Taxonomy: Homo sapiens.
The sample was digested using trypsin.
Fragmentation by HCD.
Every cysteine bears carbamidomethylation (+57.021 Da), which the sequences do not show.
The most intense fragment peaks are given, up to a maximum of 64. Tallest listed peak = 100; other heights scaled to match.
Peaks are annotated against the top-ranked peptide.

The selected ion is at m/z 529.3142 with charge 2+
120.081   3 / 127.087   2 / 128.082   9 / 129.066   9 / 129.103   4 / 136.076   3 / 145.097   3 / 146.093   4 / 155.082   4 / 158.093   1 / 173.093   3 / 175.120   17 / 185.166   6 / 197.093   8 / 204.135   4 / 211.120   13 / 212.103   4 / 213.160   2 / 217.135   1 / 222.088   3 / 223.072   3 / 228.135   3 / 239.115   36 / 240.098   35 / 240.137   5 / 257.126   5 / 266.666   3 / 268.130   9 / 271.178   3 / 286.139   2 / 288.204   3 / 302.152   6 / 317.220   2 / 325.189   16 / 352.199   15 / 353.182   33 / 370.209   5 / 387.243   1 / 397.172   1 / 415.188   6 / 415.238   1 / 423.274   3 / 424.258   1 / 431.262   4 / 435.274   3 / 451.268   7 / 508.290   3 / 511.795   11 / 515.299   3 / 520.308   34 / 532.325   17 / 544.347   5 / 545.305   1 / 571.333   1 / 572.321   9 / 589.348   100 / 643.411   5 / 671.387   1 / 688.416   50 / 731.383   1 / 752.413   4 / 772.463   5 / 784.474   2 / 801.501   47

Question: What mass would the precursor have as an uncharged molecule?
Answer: The calculation (m/z − 1.00728) × 2 returns 1056.614 Da.

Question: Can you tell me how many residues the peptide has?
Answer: 9 residues.

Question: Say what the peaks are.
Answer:
y1 +R 175.120
y2 +L 288.204
y3 +F 435.274
y4 +P 532.325
y4++ 266.666
y5 +G 589.348
y6 +V 688.416
y7 +L 801.501
b2 +QQ 257.126
b3 +L 370.209
y1-NH3 158.093
y2-NH3 271.178
y4-NH3 515.299
y5-NH3 572.321
y6-NH3 671.387
y7-NH3 784.474
b2-H2O 239.115
b2-NH3 240.098
b3-H2O 352.199
b3-NH3 353.182
b4-H2O 451.268
b5-H2O 508.290
b7-H2O 752.413
precursor-H2O++ 520.308
internal-GP-CO 127.087
internal-GP 155.082
internal-LV-CO 185.166
internal-LV 213.160
internal-GPF 302.152
internal-GPFL 415.238
F immonium 120.081

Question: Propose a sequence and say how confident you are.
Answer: QQLVGPFLR (prob. 0.99)

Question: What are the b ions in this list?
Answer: b2 and b3.